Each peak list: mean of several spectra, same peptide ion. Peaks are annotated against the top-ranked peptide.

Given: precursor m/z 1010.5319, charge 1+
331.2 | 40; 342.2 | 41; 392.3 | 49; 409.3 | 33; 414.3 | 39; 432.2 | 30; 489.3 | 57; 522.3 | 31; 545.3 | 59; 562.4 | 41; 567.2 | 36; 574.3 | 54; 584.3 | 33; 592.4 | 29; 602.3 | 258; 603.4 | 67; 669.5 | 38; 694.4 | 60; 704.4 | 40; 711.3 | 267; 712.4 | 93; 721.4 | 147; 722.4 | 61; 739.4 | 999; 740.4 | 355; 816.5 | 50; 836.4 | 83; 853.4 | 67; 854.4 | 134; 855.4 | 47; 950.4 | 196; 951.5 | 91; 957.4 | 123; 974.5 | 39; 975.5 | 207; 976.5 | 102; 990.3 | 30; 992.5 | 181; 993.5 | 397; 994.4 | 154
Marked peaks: 522.3 [y4], 584.3 [b5-H2O], 602.3 [b5], 603.4 [b5 13C], 711.3 [a6], 721.4 [b6-H2O], 722.4 [b6-H2O 13C], 739.4 [b6], 740.4 [b6 13C], 816.5 [y6], 836.4 [b7], 992.5 [p-H2O], 993.5 [p-NH3]
Rank 1: GHFFLHPR 0.99
Chemical formula: C49H67N15O9; Matched intensity: 60%; Organism: Escherichia coli; Residues whose order the peaks leave open: G1-H2

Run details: The sample was prepared from Escherichia coli. The method of fragmentation was CID. The fragment scans are low resolution (about ±0.5 m/z).